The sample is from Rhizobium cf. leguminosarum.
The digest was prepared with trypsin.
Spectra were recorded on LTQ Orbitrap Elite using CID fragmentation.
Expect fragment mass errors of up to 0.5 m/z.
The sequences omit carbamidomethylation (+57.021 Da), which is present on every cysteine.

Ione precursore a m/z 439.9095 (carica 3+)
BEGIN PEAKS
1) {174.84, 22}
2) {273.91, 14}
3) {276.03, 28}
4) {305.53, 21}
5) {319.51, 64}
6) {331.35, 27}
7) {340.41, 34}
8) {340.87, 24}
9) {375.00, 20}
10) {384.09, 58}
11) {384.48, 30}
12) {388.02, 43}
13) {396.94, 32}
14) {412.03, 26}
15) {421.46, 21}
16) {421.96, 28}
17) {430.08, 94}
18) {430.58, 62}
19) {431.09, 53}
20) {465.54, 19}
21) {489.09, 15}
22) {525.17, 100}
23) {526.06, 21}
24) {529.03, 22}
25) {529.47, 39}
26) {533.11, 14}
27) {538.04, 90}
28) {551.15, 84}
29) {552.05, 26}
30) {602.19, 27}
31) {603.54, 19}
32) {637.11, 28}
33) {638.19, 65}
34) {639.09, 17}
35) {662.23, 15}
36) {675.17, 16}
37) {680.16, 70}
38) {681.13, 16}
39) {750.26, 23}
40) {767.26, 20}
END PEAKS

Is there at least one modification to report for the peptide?
None.

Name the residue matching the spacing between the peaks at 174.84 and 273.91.
Subtraction gives 99.07, which matches the residue mass of valine (V) (99.07).

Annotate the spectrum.
  174.84 y1
  273.91 y2
  276.03 y4^2+
  319.51 b6^2+
  340.41 y5^2+
  384.09 b7^2+
  388.02 y3
  396.94 y6^2+
  412.03 b4
  465.54 b8^2+
  525.17 b5
  526.06 b5 M+1
  533.11 y4-18
  551.15 y4
  552.05 y4 M+1
  638.19 b6
  639.09 b6 M+1
  680.16 y5
  681.13 y5 M+1
  750.26 b7-17
  767.26 b7

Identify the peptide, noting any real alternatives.
KGPELIEYNVR (99%)

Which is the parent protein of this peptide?
Phosphoribosylamine--glycine ligase (purD, A0A7W9ZNT2, Rhizobium leguminosarum), residues 276 to 286 (other genes whose proteins hold it: 1).